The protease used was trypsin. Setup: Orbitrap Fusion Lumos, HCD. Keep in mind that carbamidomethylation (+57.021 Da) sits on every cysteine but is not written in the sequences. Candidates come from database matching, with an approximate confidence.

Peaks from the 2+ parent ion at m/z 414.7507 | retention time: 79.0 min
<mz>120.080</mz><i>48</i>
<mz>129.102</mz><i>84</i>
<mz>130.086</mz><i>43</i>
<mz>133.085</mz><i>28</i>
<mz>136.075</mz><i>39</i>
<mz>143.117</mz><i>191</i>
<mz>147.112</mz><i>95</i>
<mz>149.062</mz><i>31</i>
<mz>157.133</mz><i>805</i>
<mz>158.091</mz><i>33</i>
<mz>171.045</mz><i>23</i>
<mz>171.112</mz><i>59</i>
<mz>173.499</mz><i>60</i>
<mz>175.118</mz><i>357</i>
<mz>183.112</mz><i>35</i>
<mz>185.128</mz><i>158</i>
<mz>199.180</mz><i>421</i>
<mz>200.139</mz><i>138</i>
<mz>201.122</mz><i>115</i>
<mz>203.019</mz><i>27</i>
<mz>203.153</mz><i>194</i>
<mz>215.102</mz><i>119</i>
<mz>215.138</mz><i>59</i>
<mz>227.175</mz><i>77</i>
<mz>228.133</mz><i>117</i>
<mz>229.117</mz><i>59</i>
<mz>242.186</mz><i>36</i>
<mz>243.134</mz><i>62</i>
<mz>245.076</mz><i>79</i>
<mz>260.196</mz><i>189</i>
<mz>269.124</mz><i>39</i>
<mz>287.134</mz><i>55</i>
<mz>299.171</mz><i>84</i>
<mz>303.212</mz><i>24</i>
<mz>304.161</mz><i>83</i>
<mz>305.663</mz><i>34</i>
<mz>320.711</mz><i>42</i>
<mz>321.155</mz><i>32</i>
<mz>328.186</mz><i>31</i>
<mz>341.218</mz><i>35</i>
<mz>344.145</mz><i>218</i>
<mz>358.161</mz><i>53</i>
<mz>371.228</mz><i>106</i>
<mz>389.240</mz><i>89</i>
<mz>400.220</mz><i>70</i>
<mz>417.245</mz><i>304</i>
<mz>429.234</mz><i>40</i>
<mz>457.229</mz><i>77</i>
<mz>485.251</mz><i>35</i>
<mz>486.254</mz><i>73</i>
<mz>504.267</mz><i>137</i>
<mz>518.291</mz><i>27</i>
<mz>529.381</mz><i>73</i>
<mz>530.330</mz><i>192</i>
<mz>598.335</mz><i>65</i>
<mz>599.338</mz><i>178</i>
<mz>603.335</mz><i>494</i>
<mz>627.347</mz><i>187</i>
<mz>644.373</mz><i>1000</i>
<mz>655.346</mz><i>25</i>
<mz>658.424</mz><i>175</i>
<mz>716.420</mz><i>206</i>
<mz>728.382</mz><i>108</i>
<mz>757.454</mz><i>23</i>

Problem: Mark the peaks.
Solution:
y5 644.373
a2 157.133
internal IL-CO 199.180
y1 175.118
y3 417.245
y4 530.330
y5-NH3 627.347
b2 185.128
internal IN-CO 200.139
internal IN 228.133
b3 299.171
y2 304.161
internal IL 227.175
y3-NH3 400.220
internal LE 243.134
internal LE-CO 215.138
y2-NH3 287.134
internal INI 341.218
y1-NH3 158.091
y6 757.454

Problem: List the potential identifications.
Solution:
1. AINILER: 0.99

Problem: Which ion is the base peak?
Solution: m/z 644.373 is assigned as y5, that is, the last 5 residues (NILER), charge 1+.

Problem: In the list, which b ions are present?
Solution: b2 and b3.

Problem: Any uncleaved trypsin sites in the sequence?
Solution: The peptide contains none.

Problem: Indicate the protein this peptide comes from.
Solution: Guanylate-binding protein 7 (Gbp7, Q91Z40), residues 27 to 33.